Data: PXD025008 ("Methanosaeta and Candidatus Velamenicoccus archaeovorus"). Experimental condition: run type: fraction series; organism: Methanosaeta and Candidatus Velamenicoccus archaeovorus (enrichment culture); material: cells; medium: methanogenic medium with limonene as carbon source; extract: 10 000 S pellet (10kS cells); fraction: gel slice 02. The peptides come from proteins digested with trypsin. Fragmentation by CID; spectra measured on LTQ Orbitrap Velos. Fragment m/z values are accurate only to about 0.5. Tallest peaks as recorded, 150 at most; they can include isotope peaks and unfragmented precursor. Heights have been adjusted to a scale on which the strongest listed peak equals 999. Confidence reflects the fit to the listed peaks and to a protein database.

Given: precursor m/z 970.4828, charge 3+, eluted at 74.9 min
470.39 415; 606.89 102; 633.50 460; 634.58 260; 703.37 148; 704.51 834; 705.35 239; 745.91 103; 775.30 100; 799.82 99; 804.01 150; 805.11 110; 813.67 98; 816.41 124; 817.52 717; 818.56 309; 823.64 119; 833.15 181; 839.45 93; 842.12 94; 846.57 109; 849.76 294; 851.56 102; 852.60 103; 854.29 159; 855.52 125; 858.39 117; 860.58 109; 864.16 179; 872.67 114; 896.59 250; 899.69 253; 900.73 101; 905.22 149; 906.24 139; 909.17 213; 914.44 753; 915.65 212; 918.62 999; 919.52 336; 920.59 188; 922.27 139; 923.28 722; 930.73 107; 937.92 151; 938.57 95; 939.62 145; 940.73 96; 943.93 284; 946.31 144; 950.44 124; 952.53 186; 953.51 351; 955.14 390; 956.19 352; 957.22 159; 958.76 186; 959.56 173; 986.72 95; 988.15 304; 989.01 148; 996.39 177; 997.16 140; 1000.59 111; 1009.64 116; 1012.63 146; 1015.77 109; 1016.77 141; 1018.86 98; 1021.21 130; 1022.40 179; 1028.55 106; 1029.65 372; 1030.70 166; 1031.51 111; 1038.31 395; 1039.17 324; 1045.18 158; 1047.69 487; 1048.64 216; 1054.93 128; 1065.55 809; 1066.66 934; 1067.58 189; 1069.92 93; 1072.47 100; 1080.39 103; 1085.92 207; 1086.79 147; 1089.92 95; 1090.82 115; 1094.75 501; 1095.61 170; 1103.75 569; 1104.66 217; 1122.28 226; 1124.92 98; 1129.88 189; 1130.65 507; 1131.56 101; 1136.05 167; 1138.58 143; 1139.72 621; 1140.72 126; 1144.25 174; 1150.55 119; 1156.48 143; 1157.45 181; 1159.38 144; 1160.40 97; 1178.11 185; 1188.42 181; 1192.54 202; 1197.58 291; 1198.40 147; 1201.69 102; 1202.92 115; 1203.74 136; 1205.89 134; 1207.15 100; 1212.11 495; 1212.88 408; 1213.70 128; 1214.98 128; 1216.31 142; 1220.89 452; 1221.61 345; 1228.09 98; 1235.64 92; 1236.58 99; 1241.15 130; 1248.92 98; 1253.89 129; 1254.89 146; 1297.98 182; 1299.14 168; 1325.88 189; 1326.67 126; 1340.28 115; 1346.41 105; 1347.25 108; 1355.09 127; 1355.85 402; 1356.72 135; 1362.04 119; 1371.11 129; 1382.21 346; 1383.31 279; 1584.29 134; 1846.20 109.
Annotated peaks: 470.39 -> y4 | 633.50 -> y5 | 703.37 -> b6 | 704.51 -> y6 | 705.35 -> y6 M+1 | 816.41 -> b7 | 817.52 -> y7 | 818.56 -> y7 M+1 | 918.62 -> y8 | 919.52 -> y8 M+1 | 923.28 -> b16^2 | 1000.59 -> b9 | 1047.69 -> y18^2 | 1065.55 -> y9 | 1094.75 -> b19-H2O^2 | 1103.75 -> b19^2 | 1220.89 -> b21^2 | 1235.64 -> b11-NH3 | 1297.98 -> y22^2 | 1325.88 -> b23^2 | 1382.21 -> b24^2
Best candidate: VTDSNWLAIHDESDNFFTIAYPILK
Confidence in the match: very strong
Other possibilities: none found
Molecular formula: C135H197N31O41
Monoisotopic mass: 2908.4283 Da
Error: -0.6 ppm
Backbone bonds with an ion: 12 of 24
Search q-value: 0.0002
Order not fixed by the main ion series: V1-D3, S4-W6, A8-I9, H10-F16, P22-I23